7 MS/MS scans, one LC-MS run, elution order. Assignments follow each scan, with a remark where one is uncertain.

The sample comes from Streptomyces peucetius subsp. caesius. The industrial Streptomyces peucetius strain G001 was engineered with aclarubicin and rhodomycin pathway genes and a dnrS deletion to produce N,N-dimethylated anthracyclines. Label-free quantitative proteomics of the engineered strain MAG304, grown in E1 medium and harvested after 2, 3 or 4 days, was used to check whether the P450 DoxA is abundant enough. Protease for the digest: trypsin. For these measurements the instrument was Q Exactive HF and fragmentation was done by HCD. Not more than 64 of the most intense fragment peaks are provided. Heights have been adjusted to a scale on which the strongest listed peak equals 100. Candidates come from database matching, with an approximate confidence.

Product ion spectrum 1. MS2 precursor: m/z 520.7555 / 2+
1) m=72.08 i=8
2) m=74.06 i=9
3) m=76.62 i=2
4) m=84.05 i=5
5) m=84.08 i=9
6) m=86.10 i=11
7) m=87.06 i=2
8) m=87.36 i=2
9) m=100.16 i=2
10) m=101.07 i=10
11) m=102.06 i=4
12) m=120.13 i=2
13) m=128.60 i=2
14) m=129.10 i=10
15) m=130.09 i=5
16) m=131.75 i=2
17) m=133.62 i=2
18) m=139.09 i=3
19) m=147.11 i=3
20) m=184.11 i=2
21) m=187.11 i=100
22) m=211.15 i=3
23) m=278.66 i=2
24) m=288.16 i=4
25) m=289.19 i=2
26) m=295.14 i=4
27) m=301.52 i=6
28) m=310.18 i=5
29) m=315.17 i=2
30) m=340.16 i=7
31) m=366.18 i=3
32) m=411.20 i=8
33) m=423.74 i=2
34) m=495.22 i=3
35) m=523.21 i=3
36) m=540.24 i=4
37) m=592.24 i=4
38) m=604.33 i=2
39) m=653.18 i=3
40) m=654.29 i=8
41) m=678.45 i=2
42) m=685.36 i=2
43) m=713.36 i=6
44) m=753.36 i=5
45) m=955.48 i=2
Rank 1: (+57.02)-GPQAENVTPA
Assignment confidence: likely
Precursor neutral mass: 1039.496 Da
Peak assignments:
72.08	Imm-V
74.06	Imm-T
84.05	Imm-E-H2O
87.06	a1+
101.07	Imm-Q
102.06	Imm-E
184.11	a2+
187.11	y2+
288.16	y3+
315.17	int. NVT
340.16	b3+
411.20	b4+
523.21	b5-NH3+
540.24	b5+
654.29	b6+
753.36	b7+

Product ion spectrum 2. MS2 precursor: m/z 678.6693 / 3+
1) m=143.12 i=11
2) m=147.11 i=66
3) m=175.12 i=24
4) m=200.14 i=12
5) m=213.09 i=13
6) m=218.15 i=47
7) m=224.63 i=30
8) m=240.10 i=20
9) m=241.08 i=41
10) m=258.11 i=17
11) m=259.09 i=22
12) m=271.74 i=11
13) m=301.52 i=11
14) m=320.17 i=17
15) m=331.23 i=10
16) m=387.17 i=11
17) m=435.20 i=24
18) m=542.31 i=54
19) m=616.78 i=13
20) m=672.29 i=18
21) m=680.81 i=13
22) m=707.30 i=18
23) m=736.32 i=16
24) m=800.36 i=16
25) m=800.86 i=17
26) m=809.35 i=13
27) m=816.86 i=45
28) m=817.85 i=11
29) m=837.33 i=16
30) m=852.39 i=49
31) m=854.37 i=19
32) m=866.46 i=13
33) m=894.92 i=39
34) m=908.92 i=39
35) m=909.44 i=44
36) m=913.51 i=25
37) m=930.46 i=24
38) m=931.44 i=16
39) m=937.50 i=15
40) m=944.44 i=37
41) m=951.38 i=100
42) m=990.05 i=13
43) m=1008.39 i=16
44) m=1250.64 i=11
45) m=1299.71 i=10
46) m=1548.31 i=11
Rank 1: YRDGSQEN(+0.98)GIPREEALAK
Assignment confidence: very likely
Theoretical neutral mass: 2032.9814 Da; Precursor neutral mass: 2032.986 Da
Peak assignments:
147.11	y1+
200.14	y2-H2O+
218.15	y2+
241.08	int. EE-H2O
259.09	int. EE
320.17	b2+
331.23	y3+
435.20	b3+
542.31	y10++
707.30	b6+
816.86	b14++
852.39	b15++
908.92	b16++
913.51	y8+
944.44	b17++
951.38	b8+
1008.39	b9+

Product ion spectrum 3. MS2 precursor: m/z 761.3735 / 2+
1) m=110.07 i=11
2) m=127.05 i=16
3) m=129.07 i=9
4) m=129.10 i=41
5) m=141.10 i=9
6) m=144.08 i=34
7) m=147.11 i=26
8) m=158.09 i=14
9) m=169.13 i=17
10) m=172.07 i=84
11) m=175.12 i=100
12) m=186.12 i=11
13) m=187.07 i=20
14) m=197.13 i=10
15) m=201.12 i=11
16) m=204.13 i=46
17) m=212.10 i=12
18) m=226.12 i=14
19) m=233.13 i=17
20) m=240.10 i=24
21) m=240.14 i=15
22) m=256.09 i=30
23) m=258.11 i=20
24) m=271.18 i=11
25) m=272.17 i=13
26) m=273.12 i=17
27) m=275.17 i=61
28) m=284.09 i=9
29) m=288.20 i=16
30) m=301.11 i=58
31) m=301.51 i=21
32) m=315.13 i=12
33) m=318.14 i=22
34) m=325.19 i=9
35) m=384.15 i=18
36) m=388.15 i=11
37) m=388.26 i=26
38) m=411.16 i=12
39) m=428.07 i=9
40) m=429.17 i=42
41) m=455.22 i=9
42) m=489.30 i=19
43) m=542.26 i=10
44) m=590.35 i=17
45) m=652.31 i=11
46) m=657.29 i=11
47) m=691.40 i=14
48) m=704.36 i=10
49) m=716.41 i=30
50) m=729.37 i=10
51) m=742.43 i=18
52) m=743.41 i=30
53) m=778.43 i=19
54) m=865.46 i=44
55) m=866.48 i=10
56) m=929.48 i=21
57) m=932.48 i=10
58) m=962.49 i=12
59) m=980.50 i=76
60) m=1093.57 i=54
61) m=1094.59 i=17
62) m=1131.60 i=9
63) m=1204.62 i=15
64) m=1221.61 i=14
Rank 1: (+57.02)-GGEQLDSSTTTLAGK
Assignment confidence: very likely
Theoretical neutral mass: 1520.7318 Da; Precursor neutral mass: 1520.732 Da
Peak assignments:
129.07	int. AG
129.10	y1-H2O+
144.08	a2+
147.11	y1+
172.07	b2+
186.12	y2-H2O+
187.07	int. GE
204.13	y2+
240.10	int. EQ-H2O
258.11	int. EQ
273.12	a3+
275.17	y3+
301.11	b3+
315.13	int. GEQ
388.26	y4+
411.16	b4-H2O+
429.17	b4+
489.30	y5+
542.26	b5+
590.35	y6+
657.29	b6+
691.40	y7+
704.36	y14++
778.43	y8+
865.46	y9+
962.49	y10-H2O+
980.50	y10+
1093.57	y11+
1204.62	y12-NH3+

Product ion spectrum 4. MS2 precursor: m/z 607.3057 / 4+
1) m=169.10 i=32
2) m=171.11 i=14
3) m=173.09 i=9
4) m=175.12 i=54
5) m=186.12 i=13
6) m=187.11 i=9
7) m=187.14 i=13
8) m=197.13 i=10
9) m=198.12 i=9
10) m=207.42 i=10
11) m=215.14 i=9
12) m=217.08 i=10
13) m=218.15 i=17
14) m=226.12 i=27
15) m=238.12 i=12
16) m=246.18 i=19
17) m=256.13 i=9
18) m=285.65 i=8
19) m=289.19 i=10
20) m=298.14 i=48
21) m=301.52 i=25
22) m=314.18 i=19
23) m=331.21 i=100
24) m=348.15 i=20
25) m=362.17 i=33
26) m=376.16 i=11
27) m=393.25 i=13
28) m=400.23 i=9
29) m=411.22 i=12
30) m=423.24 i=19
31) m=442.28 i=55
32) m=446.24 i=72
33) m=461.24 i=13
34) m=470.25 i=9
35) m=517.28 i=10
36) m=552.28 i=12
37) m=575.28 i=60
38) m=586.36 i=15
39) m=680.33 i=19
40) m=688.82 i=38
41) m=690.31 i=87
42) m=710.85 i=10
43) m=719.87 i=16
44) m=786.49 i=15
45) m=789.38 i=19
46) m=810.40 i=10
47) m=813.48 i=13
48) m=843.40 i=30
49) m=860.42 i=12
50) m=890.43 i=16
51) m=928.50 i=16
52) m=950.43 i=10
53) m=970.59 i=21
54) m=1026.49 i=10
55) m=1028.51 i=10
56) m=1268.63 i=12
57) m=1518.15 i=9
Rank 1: LTAHEQYKPAEIGPTVDEN(+0.98)GVR selected as M+1
Assignment confidence: very likely
Theoretical neutral mass: 2424.1921 Da; Precursor neutral mass: 2425.194 Da (M+1 peak)
Peak assignments:
169.10	int. PA
171.11	int. IG
175.12	y1+
187.14	a2+
197.13	b2-H2O+
215.14	b2+
238.12	int. GPT-H2O
256.13	int. GPT
298.14	int. PAE
314.18	y3-NH3+
331.21	y3+
423.24	b4+
446.24	y4+
461.24	b12+++
517.28	int. QYKP
552.28	b5+
575.28	y5+
680.33	b6+
690.31	y6+
719.87	b13++
789.38	y7+
810.40	b15-NH3++
843.40	b7+
890.43	y8+
1026.49	y10-H2O+
1268.63	b11+

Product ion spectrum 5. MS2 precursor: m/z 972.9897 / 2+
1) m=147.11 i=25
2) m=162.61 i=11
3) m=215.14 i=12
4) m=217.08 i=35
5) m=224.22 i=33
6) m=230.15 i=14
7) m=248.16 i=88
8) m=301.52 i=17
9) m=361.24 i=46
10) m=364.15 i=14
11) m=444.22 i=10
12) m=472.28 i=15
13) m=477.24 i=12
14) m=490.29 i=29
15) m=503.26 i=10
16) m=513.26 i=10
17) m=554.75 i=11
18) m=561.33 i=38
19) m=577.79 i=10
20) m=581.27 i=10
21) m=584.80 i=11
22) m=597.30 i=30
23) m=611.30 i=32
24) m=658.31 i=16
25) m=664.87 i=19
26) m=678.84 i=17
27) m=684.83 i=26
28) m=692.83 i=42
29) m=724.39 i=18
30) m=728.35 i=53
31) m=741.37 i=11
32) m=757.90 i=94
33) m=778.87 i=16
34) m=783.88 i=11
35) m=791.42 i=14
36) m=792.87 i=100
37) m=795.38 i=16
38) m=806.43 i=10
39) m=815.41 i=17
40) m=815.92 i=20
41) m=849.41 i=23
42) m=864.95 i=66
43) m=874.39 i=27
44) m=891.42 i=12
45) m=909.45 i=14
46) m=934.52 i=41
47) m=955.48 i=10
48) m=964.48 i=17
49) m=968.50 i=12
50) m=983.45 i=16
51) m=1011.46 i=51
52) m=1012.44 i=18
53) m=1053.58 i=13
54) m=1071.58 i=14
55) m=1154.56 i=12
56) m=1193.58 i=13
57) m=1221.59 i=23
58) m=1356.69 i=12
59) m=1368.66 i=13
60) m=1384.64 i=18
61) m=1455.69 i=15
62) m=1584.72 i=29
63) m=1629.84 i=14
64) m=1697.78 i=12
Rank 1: TDVN(+0.98)GETRHPLYAELTK
Assignment confidence: near certain
Theoretical neutral mass: 1943.9589 Da; Precursor neutral mass: 1943.965 Da
Peak assignments:
147.11	y1+
215.14	int. LT
217.08	b2+
230.15	y2-H2O+
248.16	y2+
361.24	y3+
364.15	int. YAE
444.22	int. GETR
472.28	y4-H2O+
490.29	y4+
554.75	b10++
561.33	y5+
611.30	b11++
664.87	y11++
692.83	b12++
724.39	y6+
728.35	b13++
757.90	y13++
792.87	b14++
815.41	y14++
815.92	y14++ isotope
849.41	b15++
864.95	y15++
874.39	b8+
891.42	b16-NH3++
934.52	y8+
964.48	p-NH3++
983.45	a9+
1011.46	b9+
1053.58	y9-H2O+
1071.58	y9+
1221.59	b11+
1384.64	b12+
1455.69	b13+
1584.72	b14+
1629.84	y14+

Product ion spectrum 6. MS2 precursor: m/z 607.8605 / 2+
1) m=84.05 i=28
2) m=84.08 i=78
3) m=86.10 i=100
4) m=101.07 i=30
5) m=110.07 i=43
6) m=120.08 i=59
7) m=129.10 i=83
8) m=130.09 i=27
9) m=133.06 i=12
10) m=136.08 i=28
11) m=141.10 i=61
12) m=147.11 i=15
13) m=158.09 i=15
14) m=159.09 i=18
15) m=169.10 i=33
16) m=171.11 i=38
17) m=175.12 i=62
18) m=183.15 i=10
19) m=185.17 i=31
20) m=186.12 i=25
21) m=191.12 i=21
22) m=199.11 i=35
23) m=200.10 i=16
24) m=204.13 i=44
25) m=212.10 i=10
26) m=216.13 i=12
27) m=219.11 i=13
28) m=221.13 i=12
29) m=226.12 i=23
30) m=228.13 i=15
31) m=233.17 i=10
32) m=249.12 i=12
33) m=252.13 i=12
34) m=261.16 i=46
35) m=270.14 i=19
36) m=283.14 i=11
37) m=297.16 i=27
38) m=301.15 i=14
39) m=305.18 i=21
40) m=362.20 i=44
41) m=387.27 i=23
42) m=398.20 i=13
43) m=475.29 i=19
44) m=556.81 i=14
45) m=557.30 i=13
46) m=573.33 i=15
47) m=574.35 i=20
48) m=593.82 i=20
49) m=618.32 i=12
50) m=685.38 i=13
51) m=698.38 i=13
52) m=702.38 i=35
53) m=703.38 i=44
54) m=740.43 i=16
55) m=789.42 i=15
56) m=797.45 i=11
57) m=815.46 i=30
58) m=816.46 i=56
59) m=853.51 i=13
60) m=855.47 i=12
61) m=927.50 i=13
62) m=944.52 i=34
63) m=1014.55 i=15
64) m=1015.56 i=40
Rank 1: no confident match
Precursor neutral mass: 1213.706 Da

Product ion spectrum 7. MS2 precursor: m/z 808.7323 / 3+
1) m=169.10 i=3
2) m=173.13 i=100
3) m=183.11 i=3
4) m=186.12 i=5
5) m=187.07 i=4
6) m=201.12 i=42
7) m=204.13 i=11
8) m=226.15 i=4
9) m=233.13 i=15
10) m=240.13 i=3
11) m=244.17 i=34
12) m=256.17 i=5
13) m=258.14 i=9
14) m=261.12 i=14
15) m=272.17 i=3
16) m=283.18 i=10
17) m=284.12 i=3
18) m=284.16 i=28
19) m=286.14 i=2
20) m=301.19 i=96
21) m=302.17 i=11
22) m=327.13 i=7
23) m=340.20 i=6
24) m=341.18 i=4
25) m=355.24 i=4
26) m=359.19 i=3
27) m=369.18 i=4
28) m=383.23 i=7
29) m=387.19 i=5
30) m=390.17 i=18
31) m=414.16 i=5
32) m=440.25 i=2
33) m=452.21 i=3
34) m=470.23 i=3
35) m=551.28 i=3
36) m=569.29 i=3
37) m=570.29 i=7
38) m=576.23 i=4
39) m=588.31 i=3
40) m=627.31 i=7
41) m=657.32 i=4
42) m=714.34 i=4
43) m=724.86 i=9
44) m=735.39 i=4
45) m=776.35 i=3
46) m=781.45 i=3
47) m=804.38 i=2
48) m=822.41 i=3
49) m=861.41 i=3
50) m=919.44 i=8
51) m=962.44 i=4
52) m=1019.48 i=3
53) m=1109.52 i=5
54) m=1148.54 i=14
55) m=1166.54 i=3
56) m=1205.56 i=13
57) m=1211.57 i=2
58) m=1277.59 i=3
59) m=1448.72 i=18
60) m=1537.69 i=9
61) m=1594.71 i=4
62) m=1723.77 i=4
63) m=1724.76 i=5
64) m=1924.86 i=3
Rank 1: TVTVGEPYEPGK(+57.02)FSAFSPNDPK
Assignment confidence: long shot
Also possible: TVTVGEPYEPGKFSAFSPNDPK(+57.02), long shot
Precursor neutral mass: 2423.175 Da
Peak assignments, taking the likeliest candidate:
173.13	a2+
183.11	b2-H2O+
187.07	int. GE
201.12	b2+
226.15	y2-H2O+
233.13	int. PY-CO
240.13	int. TVG-H2O
244.17	y2+
258.14	int. TVG
261.12	int. PY
284.12	int. GEP
284.16	b3-H2O+
286.14	int. VGE
302.17	b3+
327.13	int. PND
340.20	int. PGK(+57.02)
341.18	y3-H2O+
359.19	y3+
383.23	b4-H2O+
387.19	int. TVGE
390.17	int. EPY
414.16	int. SPND
440.25	b5-H2O+
569.29	b6-H2O+
570.29	y5+
657.32	y6+
724.86	y13++
804.38	y7+
919.44	y16++
1109.52	y10+
1448.72	y13+